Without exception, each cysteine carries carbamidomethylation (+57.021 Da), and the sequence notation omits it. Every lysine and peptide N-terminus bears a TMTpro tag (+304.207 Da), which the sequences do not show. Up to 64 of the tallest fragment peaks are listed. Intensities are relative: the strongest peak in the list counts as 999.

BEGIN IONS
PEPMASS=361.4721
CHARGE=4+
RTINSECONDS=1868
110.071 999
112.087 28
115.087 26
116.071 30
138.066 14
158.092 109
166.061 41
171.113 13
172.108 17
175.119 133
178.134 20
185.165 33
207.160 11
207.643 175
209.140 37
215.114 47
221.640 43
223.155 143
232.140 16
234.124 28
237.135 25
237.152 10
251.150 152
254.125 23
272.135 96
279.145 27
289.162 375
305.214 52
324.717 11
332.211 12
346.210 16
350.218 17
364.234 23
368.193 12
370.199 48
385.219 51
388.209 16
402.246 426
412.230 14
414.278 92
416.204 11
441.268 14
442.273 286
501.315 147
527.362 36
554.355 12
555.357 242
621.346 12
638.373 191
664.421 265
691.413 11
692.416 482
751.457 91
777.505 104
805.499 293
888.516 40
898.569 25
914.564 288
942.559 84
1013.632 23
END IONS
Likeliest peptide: HIHLHVLGGR
Confidence: 50%
Also possible: HLHIHVLGGR, probability 50%
The I/L forms fit the peaks equally well.
Matched peaks for the leading candidate: [(110.07, "immonium H"), (112.09, "immonium R-17"), (158.09, "y_1-17"), (171.11, "int. LG"), (175.12, "y_1"), (209.14, "int. HV-28"), (215.11, "y_2-17"), (221.64, "b_1^2+"), (223.16, "int. IH-28"), (232.14, "y_2"), (237.14, "int. HV"), (251.15, "int. IH"), (272.14, "y_3-17"), (289.16, "y_3"), (305.21, "cleaved tag"), (350.22, "int. LHV"), (364.23, "int. IHL"), (385.22, "y_4-17"), (388.21, "int. HLH"), (402.25, "y_4"), (414.28, "a_1"), (442.27, "b_1"), (501.32, "y_5"), (527.36, "a_2"), (555.36, "b_2"), (621.35, "y_6-17"), (638.37, "y_6"), (664.42, "a_3"), (692.42, "b_3"), (751.46, "y_7"), (777.51, "a_4"), (805.50, "b_4"), (888.52, "y_8"), (914.56, "a_5"), (942.56, "b_5")]

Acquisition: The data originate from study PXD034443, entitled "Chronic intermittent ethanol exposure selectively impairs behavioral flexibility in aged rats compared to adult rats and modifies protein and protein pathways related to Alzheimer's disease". Species sampled: Rattus norvegicus. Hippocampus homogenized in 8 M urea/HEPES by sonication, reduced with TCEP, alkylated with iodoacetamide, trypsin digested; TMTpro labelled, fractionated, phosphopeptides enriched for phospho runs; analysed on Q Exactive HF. Recorded for this sample: material: hippocampus; time: young adult (8 weeks old at start); tmt mix: ethanol gavage and water gavage rats; fraction: 14. The digestion used trypsin. Acquisition was done on Q Exactive HF.